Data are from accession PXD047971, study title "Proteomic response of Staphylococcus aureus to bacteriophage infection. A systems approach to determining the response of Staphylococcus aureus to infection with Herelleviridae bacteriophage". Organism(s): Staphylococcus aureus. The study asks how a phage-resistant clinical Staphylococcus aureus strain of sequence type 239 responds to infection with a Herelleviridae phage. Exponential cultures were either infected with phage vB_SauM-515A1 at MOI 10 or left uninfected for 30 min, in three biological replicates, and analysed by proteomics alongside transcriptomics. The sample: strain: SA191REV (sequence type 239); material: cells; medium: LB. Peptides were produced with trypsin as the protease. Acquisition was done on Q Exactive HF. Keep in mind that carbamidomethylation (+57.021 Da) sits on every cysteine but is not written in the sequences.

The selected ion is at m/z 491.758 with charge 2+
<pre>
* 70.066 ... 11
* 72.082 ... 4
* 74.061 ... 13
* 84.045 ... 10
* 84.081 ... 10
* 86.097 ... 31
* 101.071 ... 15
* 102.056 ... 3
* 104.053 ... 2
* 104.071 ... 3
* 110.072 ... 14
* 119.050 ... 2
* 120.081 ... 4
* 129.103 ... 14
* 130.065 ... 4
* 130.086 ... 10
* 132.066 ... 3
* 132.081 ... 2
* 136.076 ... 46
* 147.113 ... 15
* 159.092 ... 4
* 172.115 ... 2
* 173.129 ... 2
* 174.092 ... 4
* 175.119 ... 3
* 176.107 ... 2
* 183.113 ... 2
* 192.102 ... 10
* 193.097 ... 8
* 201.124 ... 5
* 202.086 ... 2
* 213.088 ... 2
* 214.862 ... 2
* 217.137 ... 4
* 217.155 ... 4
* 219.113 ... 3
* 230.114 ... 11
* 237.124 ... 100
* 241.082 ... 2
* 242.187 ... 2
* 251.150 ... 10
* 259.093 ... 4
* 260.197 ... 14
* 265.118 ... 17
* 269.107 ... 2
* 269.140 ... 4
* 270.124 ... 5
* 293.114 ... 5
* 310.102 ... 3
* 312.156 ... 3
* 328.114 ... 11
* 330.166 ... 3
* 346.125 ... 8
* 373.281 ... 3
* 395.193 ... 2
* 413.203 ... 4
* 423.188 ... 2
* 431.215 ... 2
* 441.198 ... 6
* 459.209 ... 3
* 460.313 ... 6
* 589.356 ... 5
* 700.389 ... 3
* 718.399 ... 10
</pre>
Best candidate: TYEESLLK
Confidence: 0.99
Other candidates: none
Calculated mass: 981.5019 Da; Explained intensity: 69%; Bonds covered: 6 of 7; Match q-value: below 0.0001; Protein: Carbamoyl phosphate synthase large chain (carB, P63739); Location: 388-395; Taxon: Staphylococcus aureus
Peak annotations: a1 74.061; immonium E-18 84.045; immonium K-17 84.081; immonium L/I 86.097; immonium E 102.056; y1-18 129.103; y1-17 130.086; immonium Y 136.076; y1 147.113; SL-28 internal 173.129; SL-18 internal 183.113; SL internal 201.124; a2 237.124; EE-18 internal 241.082; y2-18 242.187; EE internal 259.093; y2 260.197; b2 265.118; YE internal 293.114; ESL-18 internal 312.156; EES-18 internal 328.114; ESL internal 330.166; EES internal 346.125; y3 373.281; EESL internal 459.209; y4 460.313; y5 589.356; y6-18 700.389; y6 718.399